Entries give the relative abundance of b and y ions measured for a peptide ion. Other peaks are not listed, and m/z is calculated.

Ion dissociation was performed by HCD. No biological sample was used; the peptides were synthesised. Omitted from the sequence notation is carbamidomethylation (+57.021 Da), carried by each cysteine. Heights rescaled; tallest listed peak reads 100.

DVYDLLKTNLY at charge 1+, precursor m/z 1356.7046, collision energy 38
182.081 2 y1+
215.103 90 b2+
295.165 1 y2+
378.166 29 b3+
493.193 100 b4+
606.277 25 b5+
638.351 10 y5+
719.361 3 b6+
751.435 2 y6+
948.504 6 b8+

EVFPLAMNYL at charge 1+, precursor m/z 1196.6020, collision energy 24
376.187 3 b3+
473.239 3 b4+
540.249 3 y4+
586.324 9 b5+
611.286 6 y5+
657.361 38 b6+
788.401 38 b7+
821.423 100 y7+
902.444 27 b8+
968.491 41 y8+
1065.507 55 b9+

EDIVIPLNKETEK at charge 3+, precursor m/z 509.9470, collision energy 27
147.113 2 y1+
245.077 6 b2+
358.161 2 b3+
431.237 2 y7++
479.764 100 y8++
536.306 50 y9++
585.840 20 y10++
642.382 7 y11++
699.896 2 y12++
748.384 5 y6+
861.468 3 y7+
958.520 17 y8+

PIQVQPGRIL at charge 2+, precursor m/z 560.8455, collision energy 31
132.102 5 y1+
211.144 27 b2+
278.184 2 y5++
339.203 52 b3+
438.271 13 b4+
438.756 7 b8++
455.777 2 y8++
458.309 3 y4+
495.298 2 b9++
512.319 2 y9++
555.361 90 y5+
566.330 7 b5+
683.420 50 y6+
782.488 64 y7+
910.547 100 y8+
1023.631 15 y9+